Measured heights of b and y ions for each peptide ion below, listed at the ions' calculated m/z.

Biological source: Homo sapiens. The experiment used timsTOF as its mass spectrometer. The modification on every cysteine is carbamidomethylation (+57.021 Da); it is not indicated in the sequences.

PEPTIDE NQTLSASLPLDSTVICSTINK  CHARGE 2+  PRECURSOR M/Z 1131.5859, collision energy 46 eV
243.1088 = 1000 = b2
702.3417 = 954 = b7
1237.6093 = 909 = y11
344.1565 = 749 = b3
374.2398 = 663 = y3
457.2405 = 634 = b4
815.4258 = 594 = b8
1122.5823 = 548 = y10
544.2725 = 526 = b5
835.4342 = 446 = y7
1140.5895 = 406 = b11
1447.7461 = 394 = y13
475.2875 = 371 = y4
912.4785 = 309 = b9
562.3195 = 303 = y5
261.1557 = 286 = y2
934.5026 = 263 = y8
1035.5503 = 229 = y9
1227.6216 = 229 = b12
1540.8217 = 206 = b15
1328.6692 = 200 = b13
615.3097 = 189 = b6
722.3502 = 189 = y6

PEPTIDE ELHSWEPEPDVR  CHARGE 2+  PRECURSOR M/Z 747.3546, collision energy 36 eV
467.2249 = 1000 = b4
1114.5164 = 947 = y9
879.3995 = 925 = b7
712.3624 = 894 = y6
782.3468 = 873 = b6
1027.4844 = 766 = y8
380.1928 = 734 = b3
274.1874 = 713 = y2
1251.5753 = 575 = y10
486.2671 = 542 = y4
615.3097 = 542 = y5
653.3042 = 521 = b5
841.4050 = 489 = y7
1220.5219 = 447 = b10
1008.4421 = 319 = b8

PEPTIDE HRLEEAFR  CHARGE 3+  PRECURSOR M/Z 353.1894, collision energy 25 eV
522.2671 = 1000 = y4
393.2245 = 993 = y3
460.7511 = 971 = y7 2+
294.1673 = 897 = b2
268.6506 = 787 = b4 2+
368.6905 = 765 = b6 2+
322.1874 = 537 = y2
665.3365 = 456 = b5
764.3937 = 456 = y6
536.2939 = 441 = b4
407.2514 = 382 = b3
651.3097 = 235 = y5

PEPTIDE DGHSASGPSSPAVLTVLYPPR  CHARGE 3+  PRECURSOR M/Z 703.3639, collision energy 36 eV
845.4880 = 1000 = y7
575.7598 = 573 = b13 2+
397.1466 = 453 = b4
369.2245 = 409 = y3
856.4725 = 409 = y17 2+
532.2878 = 391 = y4
468.1837 = 369 = b5
682.8257 = 360 = b15 2+
748.9272 = 324 = y14 2+
796.3220 = 276 = b9
490.7070 = 253 = b11 2+
1150.5123 = 244 = b13
958.5720 = 240 = y8
1051.4440 = 236 = b12
612.2372 = 213 = b7
645.3719 = 173 = y5
883.3541 = 160 = b10
555.2158 = 147 = b6
709.2900 = 138 = b8
744.4403 = 133 = y6

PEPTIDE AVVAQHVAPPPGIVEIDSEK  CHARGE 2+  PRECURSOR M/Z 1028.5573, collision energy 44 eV
776.4413 = 1000 = b8
720.3410 = 456 = y6
705.4042 = 417 = b7
1086.5677 = 379 = y10
478.2144 = 368 = y4
819.4094 = 341 = y7
363.1874 = 258 = y3
1280.6732 = 242 = y12
606.3358 = 214 = b6